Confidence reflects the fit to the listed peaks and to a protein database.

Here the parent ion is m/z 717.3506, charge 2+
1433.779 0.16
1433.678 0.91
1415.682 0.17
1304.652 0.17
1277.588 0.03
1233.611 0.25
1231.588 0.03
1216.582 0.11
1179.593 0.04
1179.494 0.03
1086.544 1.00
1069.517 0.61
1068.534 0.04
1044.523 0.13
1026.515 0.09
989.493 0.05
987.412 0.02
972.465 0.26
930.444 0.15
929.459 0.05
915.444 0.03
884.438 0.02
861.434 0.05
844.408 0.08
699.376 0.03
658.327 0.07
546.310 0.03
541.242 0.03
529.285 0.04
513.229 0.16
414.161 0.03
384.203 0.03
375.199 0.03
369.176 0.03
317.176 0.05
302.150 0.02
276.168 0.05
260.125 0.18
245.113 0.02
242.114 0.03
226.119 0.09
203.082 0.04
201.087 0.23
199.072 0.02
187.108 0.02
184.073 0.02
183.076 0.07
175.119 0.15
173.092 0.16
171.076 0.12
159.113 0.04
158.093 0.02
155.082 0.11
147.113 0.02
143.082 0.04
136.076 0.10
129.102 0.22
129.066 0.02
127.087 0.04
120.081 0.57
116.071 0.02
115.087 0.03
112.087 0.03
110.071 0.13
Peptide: EAFPGAWENRTR
Est. probability: 99%
Also possible: none
Molecular formula: C63H92N20O19; Calculated monoisotopic mass: 1432.6848 Da; Error: +1.3 ppm; Backbone bonds with an ion: 8 of 11; Species: Homo sapiens; Neutral mass: 1432.687 Da
Identified fragments:
1433.779 0.16 none
1433.678 0.91 none
1415.682 0.17 none
1304.652 0.17 y11
1277.588 0.03 none
1233.611 0.25 y10
1231.588 0.03 none
1216.582 0.11 y10-NH3
1179.593 0.04 none
1179.494 0.03 none
1086.544 1.00 y9
1069.517 0.61 y9-NH3
1068.534 0.04 y9-H2O
1044.523 0.13 none
1026.515 0.09 none
989.493 0.05 y8
987.412 0.02 none
972.465 0.26 y8-NH3
930.444 0.15 none
929.459 0.05 none
915.444 0.03 y7-NH3
884.438 0.02 none
861.434 0.05 y6
844.408 0.08 y6-NH3
699.376 0.03 none
658.327 0.07 y5-NH3
546.310 0.03 y4
541.242 0.03 internal PGAWE
529.285 0.04 y4-NH3
513.229 0.16 none
414.161 0.03 none
384.203 0.03 none
375.199 0.03 none
369.176 0.03 none
317.176 0.05 none
302.150 0.02 internal FPG
276.168 0.05 y2
260.125 0.18 none
245.113 0.02 none
242.114 0.03 none
226.119 0.09 internal PGA
203.082 0.04 none
201.087 0.23 b2
199.072 0.02 none
187.108 0.02 none
184.073 0.02 none
183.076 0.07 b2-H2O
175.119 0.15 y1
173.092 0.16 a2
171.076 0.12 none
159.113 0.04 none
158.093 0.02 y1-NH3
155.082 0.11 internal PG
147.113 0.02 none
143.082 0.04 none
136.076 0.10 none
129.102 0.22 none
129.066 0.02 internal GA
127.087 0.04 internal PG-CO
120.081 0.57 imm(F)
116.071 0.02 none
115.087 0.03 none
112.087 0.03 imm(R-NH3)
110.071 0.13 none

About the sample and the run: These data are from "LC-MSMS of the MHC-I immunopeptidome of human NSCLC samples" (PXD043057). This one is from Homo sapiens. Sample details: material: lung tumor tissue; clinical group: non-small cell lung carcinoma; extract: MHC class I immunoprecipitation (W6/32), eluted peptides. No protease step here; the peptides were measured undigested. Acquired on orbitrap.